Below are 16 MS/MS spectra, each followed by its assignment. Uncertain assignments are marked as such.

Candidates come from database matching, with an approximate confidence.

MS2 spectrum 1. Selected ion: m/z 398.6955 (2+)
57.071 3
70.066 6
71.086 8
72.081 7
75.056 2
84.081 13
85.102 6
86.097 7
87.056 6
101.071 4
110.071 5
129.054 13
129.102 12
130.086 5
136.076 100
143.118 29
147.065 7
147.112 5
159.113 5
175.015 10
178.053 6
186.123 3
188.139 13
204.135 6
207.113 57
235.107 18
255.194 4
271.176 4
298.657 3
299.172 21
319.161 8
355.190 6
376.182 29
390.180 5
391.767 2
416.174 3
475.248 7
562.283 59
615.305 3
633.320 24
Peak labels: 72.081 imm V, 84.081 imm K-NH3, 129.102 y1-H2O, 130.086 y1-NH3, 136.076 imm Y, 147.112 y1, 207.113 a2, 235.107 b2, 319.161 y2, 376.182 y3, 390.180 precursor-NH3 2+, 416.174 internal-SVGD(+57.02), 475.248 y4, 562.283 y5, 615.305 y6-H2O, 633.320 y6
Possible sequences: {"YASVGD(+57.02)K": "75%", "something else": "25%"}

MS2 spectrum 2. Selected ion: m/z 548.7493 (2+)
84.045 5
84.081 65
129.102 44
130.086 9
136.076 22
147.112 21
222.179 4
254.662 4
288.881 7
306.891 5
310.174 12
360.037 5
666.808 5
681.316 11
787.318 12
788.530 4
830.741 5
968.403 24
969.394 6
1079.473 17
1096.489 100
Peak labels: 84.045 imm Q-NH3, 84.081 imm K-NH3, 129.102 y1-H2O, 130.086 y1-NH3, 136.076 imm Y, 147.112 y1, 310.174 y2, 681.316 y6, 787.318 b8, 1096.489 precursor
Possible sequences: {"KGDDGS(+27.99)AQYK": "35%", "something else": "65%"}

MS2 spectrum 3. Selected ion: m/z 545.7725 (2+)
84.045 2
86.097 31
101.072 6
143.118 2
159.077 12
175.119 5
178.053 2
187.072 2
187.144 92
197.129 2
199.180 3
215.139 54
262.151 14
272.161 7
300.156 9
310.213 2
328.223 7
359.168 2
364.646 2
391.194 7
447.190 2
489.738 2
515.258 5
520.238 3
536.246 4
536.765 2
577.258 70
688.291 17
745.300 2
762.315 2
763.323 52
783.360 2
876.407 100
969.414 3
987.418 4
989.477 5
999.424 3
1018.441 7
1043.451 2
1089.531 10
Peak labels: 84.045 imm E-H2O, 86.097 imm L/I, 159.077 internal-GE-CO, 175.119 y1, 187.072 internal-GE, 187.144 a2, 197.129 b2-H2O, 215.139 b2, 262.151 y2, 272.161 internal-LE(+57.02)-CO, 300.156 internal-LE(+57.02), 310.213 b3-H2O, 328.223 b3, 391.194 y3, 520.238 y4, 536.765 precursor-H2O 2+, 577.258 y5, 763.323 y6, 876.407 y7
Possible sequences: {"TLLE(+57.02)GEESR": "75%", "something else": "25%"}

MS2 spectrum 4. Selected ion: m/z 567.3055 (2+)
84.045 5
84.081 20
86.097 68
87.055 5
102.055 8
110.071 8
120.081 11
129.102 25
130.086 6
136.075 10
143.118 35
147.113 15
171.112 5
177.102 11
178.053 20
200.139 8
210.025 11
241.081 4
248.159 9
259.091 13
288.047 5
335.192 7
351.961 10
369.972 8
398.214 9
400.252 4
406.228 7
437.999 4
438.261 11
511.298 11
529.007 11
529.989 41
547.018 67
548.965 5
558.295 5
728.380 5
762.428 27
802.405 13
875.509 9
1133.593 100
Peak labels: 84.045 imm E-H2O, 84.081 imm K-NH3, 86.097 imm L/I, 102.055 a1, 129.102 y1-H2O, 130.086 y1-NH3, 147.113 y1, 241.081 b2-H2O, 248.159 y2, 259.091 b2, 335.192 y3, 400.252 internal-KIAS, 406.228 y4, 438.261 y8 2+, 558.295 precursor-H2O 2+, 728.380 b6, 762.428 y7, 875.509 y8, 1133.593 precursor
Possible sequences: {"(+27.99)-TELDKIASTK": "70%", "T(+27.99)ELDKIASTK": "15%", "something else": "15%"}
From protein: Zinc protease (SAMN05444388_1068, A0A1M5PRW3)

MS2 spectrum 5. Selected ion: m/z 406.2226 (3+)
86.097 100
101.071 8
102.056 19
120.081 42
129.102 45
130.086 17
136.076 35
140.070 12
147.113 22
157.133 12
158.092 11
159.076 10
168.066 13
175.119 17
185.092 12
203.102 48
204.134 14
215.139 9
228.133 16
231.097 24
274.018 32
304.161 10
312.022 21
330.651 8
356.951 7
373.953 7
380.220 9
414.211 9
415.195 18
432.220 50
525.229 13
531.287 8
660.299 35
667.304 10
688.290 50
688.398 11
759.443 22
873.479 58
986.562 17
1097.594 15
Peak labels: 86.097 imm L/I, 102.056 imm E, 129.102 y1-H2O, 130.086 y1-NH3, 147.113 y1, 203.102 a2, 231.097 b2, 380.220 y6 2+, 688.398 y5, 759.443 y6, 873.479 y7, 986.562 y8, 1097.594 y9-H2O
Possible sequences: {"TEINAE(+57.02)NLKK": "65%", "TEINAENLK(+57.02)K": "10%", "something else": "25%"}

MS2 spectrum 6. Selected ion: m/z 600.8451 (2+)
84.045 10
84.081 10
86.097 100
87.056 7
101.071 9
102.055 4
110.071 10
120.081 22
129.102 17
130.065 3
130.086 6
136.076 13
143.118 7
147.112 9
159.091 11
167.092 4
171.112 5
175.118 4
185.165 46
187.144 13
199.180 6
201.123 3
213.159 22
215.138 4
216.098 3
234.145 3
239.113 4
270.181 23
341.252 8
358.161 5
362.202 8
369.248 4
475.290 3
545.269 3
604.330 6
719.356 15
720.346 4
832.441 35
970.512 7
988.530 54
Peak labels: 84.045 imm E-H2O, 84.081 imm K-NH3, 86.097 imm L/I, 101.071 imm Q, 102.055 imm E, 129.102 y1-H2O, 130.086 y1-NH3, 143.118 internal-LG-CO, 147.112 y1, 171.112 internal-LG, 185.165 a2, 213.159 b2, 216.098 internal-QS, 234.145 y2, 270.181 b3, 341.252 a4, 358.161 internal-IDE, 362.202 y3, 369.248 b4, 475.290 y4, 604.330 y5, 719.356 y6, 832.441 y7, 970.512 y9-H2O, 988.530 y9
Possible sequences: {"VLGVIDEIQSK": "99%"}
Formula: C53H93N13O18
Calculated monoisotopic mass: 1199.6762 Da
Intensity explained: 79%
Backbone bonds with an ion: 9 of 10
From protein: Esterase (SAMN05444388_106116, A0A1M5Q0I7)

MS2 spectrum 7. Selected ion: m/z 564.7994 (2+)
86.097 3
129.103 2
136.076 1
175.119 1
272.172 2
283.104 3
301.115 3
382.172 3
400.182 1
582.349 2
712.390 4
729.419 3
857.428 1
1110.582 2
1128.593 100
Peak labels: 175.119 y1, 272.172 y2, 283.104 b4-H2O, 301.115 b4, 382.172 b5-H2O, 400.182 b5, 582.349 y5, 712.390 y6-NH3, 729.419 y6, 857.428 b9, 1128.593 precursor
Possible sequences: {"(+27.99)-GGGTVFGPRPR": "75%", "GGGT(+27.99)VFGPRPR": "10%", "something else": "15%"}
From protein: Large ribosomal subunit protein uL4 (rplD, A5FMY0)

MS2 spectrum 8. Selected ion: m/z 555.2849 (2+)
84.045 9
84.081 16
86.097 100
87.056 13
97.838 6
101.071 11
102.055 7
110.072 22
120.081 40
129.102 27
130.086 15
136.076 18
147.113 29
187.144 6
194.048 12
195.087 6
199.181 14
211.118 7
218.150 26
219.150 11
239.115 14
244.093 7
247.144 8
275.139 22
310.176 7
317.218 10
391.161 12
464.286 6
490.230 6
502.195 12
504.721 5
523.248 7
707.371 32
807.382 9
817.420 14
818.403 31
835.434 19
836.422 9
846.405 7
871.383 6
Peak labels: 84.045 imm E-H2O, 84.081 imm K-NH3, 87.056 imm N, 101.071 imm Q, 102.055 imm E, 120.081 imm F, 129.102 y1-H2O, 130.086 y1-NH3, 147.113 y1, 218.150 y2, 247.144 a2, 275.139 b2, 317.218 y3, 391.161 internal-NEF, 464.286 y4, 490.230 internal-NEFV, 707.371 y6, 817.420 y7-H2O, 818.403 y7-NH3, 835.434 y7
Possible sequences: {"(+27.99)-FVQNEFVAK": "80%", "something else": "20%"}

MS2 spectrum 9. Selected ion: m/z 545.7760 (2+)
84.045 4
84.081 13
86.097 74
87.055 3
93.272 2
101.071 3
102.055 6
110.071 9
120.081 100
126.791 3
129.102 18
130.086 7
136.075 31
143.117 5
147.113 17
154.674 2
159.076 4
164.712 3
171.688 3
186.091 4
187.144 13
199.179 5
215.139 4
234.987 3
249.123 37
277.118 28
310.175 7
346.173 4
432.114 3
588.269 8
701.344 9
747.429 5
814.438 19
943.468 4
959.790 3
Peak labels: 84.045 imm E-H2O, 84.081 imm K-NH3, 86.097 imm L/I, 102.055 imm E, 120.081 imm F, 129.102 y1-H2O, 130.086 y1-NH3, 136.075 imm Y, 147.113 y1, 249.123 a2, 277.118 b2, 310.175 y2, 588.269 y4, 701.344 y5, 814.438 y6, 943.468 y7
Possible sequences: {"FEILS(+27.99)YYK": "90%"}
Formula: C54H75N9O15
Calculated monoisotopic mass: 1089.5383 Da
Intensity explained: 82%
Backbone bonds with an ion: 6 of 7
From protein: HmuY protein (BKM63_02615, A0A1J7CNH2)

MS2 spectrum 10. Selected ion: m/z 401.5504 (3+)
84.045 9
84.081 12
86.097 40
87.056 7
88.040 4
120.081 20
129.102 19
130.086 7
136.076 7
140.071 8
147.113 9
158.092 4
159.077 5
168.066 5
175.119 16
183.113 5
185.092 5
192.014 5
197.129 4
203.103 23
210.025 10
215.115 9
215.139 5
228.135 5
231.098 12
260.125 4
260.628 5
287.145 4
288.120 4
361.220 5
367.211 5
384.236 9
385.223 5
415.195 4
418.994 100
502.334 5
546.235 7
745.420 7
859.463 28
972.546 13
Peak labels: 84.045 imm E-H2O, 84.081 imm K-NH3, 86.097 imm L/I, 87.056 imm N, 129.102 y1-H2O, 130.086 y1-NH3, 147.113 y1, 203.103 a2, 231.098 b2, 502.334 y4, 745.420 y6, 859.463 y7, 972.546 y8
Possible sequences: {"TEIND(+57.02)ANLKK": "70%", "something else": "30%"}

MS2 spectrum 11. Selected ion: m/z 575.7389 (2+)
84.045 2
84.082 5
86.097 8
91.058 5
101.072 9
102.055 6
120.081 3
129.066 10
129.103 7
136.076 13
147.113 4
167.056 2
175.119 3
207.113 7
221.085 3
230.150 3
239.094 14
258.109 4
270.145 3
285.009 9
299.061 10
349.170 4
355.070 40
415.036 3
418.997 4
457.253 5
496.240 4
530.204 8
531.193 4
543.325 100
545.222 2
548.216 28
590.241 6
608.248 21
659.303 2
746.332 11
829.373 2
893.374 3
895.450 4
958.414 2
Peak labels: 84.045 imm E-H2O, 84.082 imm K-NH3, 101.072 a2, 102.055 imm E, 120.081 imm F, 129.066 b2, 129.103 y1-H2O, 136.076 imm Y, 147.113 y1, 258.109 b3, 349.170 y3, 496.240 y4, 659.303 y5, 746.332 y6, 829.373 y7-CH4SO, 893.374 y7, 958.414 y8-CH4SO
Possible sequences: {"GAEM(+15.99)SYFSS(+27.99)K": "40%", "GAEM(+15.99)SYFS(+27.99)SK": "35%", "something else": "25%"}

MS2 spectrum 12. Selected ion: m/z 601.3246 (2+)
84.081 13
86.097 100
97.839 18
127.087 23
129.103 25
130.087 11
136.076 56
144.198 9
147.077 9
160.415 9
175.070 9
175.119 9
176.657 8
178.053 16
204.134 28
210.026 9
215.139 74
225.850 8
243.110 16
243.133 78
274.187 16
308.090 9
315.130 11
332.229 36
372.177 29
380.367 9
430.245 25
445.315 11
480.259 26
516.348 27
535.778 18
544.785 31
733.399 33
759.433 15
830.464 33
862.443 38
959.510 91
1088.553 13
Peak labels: 84.081 imm K-NH3, 86.097 imm L/I, 129.103 y1-H2O, 130.087 y1-NH3, 215.139 a2, 243.133 b2, 315.130 internal-EAN, 332.229 y2, 372.177 b3, 445.315 y3, 480.259 y8 2+, 516.348 y4, 535.778 y9-H2O 2+, 544.785 y9 2+, 759.433 y6, 830.464 y7, 959.510 y8, 1088.553 y9
Possible sequences: {"IEEANEALK(+57.02)K": "70%", "something else": "30%"}

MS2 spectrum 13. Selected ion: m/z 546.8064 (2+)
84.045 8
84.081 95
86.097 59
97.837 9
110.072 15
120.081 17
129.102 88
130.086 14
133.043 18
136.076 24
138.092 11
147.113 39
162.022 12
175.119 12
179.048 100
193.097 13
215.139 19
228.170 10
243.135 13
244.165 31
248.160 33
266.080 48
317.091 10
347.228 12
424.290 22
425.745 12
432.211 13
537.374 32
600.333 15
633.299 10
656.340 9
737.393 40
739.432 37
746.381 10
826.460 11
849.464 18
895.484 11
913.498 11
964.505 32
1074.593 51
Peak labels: 84.081 imm K-NH3, 86.097 imm L/I, 120.081 imm F, 129.102 y1-H2O, 130.086 y1-NH3, 147.113 y1, 248.160 y2, 347.228 y3, 633.299 b5, 746.381 b6, 964.505 y8
Possible sequences: {"KD(+57.02)NAFLVTK": "70%", "something else": "30%"}

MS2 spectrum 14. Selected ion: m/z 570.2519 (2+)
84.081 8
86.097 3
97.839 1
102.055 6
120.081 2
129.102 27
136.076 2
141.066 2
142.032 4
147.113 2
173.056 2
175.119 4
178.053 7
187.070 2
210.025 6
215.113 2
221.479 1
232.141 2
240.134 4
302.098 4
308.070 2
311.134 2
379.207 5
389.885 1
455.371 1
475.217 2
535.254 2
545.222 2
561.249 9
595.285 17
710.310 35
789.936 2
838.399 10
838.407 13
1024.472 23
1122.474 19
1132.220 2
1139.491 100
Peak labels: 84.081 imm K-NH3, 102.055 imm E, 120.081 imm F, 173.056 b2, 175.119 y1, 215.113 y2-NH3, 232.141 y2, 302.098 b3, 379.207 y3, 545.222 b5, 561.249 precursor-H2O 2+, 595.285 y5, 710.310 y6, 838.407 y7, 1024.472 y9, 1139.491 precursor
Possible sequences: {"N(+0.98)GEKDSEFGR": "99%"}
Formula: C46H70N14O20
Calculated monoisotopic mass: 1138.4891 Da
Intensity explained: 69%
Backbone bonds with an ion: 8 of 9
From protein: Polysaccharide export protein (Fjoh_0353, A5FN31)

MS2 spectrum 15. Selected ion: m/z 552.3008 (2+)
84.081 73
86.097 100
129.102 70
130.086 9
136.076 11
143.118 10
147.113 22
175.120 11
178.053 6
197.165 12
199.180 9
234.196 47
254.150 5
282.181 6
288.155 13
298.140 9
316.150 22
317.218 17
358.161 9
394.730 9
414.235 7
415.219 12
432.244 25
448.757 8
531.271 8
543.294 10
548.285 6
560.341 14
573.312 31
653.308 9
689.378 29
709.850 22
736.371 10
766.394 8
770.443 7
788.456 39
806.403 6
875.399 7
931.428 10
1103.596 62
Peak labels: 84.081 imm K-NH3, 86.097 imm L/I, 129.102 y1-H2O, 130.086 y1-NH3, 147.113 y1, 288.155 a3, 298.140 b3-H2O, 316.150 b3, 317.218 y3, 394.730 y7 2+, 414.235 y4-H2O, 415.219 b4, 432.244 y4, 543.294 precursor-H2O 2+, 560.341 y5, 689.378 y6, 770.443 y7-H2O, 788.456 y7, 1103.596 precursor
Possible sequences: {"(+27.99)-SSIVEKDGLK": "70%", "SS(+27.99)IVEKDGLK": "10%", "S(+27.99)SIVEKDGLK": "10%"}
From protein: Tail-specific protease (BKM63_08145, A0A1J7CML4)

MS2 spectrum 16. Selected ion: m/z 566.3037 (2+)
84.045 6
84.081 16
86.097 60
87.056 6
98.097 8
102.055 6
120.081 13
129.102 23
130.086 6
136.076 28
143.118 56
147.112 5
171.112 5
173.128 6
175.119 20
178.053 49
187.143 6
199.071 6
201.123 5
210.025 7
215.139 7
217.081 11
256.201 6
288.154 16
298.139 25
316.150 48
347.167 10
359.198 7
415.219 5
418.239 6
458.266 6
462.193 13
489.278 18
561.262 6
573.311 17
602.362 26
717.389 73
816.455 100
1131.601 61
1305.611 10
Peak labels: 84.081 imm K-NH3, 86.097 imm L/I, 173.128 internal-TV-CO, 175.119 y1, 199.071 b2-H2O, 201.123 internal-TV, 217.081 b2, 288.154 a3, 298.139 b3-H2O, 316.150 b3, 359.198 y6 2+, 415.219 b4, 418.239 y3, 458.266 y8 2+, 489.278 y4, 602.362 y5, 717.389 y6, 816.455 y7, 1131.601 precursor
Possible sequences: {"(+27.99)-STVVDIAKDR": "60%", "S(+27.99)TVVDIAKDR": "20%", "ST(+27.99)VVDIAKDR": "10%"}

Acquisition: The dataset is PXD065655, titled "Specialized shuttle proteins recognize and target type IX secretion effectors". The sample was prepared from Flavobacterium johnsoniae. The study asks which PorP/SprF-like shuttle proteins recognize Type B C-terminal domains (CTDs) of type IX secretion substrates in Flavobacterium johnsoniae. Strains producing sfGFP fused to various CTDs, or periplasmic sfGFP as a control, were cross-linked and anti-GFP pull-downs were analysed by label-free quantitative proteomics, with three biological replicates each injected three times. Digested with trypsin. The data come from Q Exactive Plus. These are deconvoluted peaks, so an ion of higher charge, the precursor included, can appear at its 1+ m/z.